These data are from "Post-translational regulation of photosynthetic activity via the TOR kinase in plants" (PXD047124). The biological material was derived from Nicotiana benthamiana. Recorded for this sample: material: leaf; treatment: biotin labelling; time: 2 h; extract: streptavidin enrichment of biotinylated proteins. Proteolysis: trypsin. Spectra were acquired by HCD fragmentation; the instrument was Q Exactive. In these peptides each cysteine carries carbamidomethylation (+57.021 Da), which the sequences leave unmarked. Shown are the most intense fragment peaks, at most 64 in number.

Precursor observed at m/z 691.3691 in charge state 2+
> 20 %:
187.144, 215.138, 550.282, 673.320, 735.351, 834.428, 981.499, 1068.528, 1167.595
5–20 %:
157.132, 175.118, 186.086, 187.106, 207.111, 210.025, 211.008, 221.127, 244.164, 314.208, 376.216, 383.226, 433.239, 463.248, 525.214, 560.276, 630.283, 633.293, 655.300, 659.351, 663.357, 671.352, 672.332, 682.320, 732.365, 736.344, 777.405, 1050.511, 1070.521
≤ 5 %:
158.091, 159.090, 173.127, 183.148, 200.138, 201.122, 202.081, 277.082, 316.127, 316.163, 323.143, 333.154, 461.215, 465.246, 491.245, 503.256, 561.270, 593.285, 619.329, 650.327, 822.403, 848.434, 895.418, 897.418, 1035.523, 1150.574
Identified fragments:
| m/z | ion |
|---|---|
| 187.144 | a2 |
| 215.138 | b2 |
| 1068.528 | y10 |
| 1167.595 | y11 |
| 834.428 | y8 |
| 981.499 | y9 |
| 550.282 | y5 |
| 314.208 | b3 |
| 463.248 | y4 |
| 777.405 | y7 |
| 187.106 | int VS |
| 1050.511 | y10-H2O |
| 383.226 | b4-H2O |
| 663.357 | y6 |
| 376.216 | y3 |
| 1150.574 | y11-NH3 |
| 201.122 | int IS |
| 173.127 | int IS-CO |
| 491.245 | y9++ |
Suggested sequence: TIVSFGNISSTQK
Probability correct: 99%
Next best: none found
Modifications: none
Formula: C60H100N16O21
Calculated monoisotopic mass: 1380.7249 Da
Bonds covered: 9 of 12
From protein: Long-chain-fatty-acid--CoA ligase (LOC107779466, A0A1S3YTT4)
Protein positions: 175-187
Precursor neutral mass: 1380.724 Da